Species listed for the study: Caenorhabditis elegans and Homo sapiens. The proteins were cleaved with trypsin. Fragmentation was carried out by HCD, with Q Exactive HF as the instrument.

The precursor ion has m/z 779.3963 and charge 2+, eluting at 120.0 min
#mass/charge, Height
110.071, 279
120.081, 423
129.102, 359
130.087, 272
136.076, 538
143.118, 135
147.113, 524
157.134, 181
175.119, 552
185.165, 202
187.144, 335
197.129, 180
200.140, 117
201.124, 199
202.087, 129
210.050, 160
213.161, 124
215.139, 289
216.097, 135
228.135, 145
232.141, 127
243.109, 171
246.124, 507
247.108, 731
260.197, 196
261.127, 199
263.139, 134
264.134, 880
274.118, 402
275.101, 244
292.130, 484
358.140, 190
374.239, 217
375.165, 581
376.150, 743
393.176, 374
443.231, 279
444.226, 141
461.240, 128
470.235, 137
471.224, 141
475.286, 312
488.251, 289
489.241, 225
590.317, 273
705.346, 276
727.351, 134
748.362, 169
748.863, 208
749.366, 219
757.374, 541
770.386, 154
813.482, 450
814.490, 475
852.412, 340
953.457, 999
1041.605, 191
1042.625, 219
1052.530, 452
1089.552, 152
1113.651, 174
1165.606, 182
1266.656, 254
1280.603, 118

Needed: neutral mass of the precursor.
Multiplying (m/z − 1.00728) by 2 gives a neutral mass of 1556.778 Da.

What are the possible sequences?
QYTLVTFDDTNIK
Estimated confidence: firm, 99%
Next best: none found

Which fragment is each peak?
147.11 (y1); 260.20 (y2); 374.24 (y3); 475.29 (y4); 590.32 (y5); 705.35 (y6); 852.41 (y7); 953.46 (y8); 1052.53 (y9); 1165.61 (y10); 1266.66 (y11); 292.13 (b2); 393.18 (b3); 129.10 (y1-H2O); 130.09 (y1-NH3); 274.12 (b2-H2O); 275.10 (b2-NH3); 375.17 (b3-H2O); 376.15 (b3-NH3); 488.25 (b4-H2O); 489.24 (b4-NH3); 264.13 (a2); 770.39 (p-H2O(2+)); 185.17 (internal-LV-CO); 187.14 (internal-TL-CO); 197.13 (internal-TL-H2O); 200.14 (internal-NI-CO); 201.12 (internal-VT); 213.16 (internal-LV); 215.14 (internal-TL); 216.10 (internal-TN); 228.14 (internal-NI); 120.08 (imm F); 136.08 (imm Y)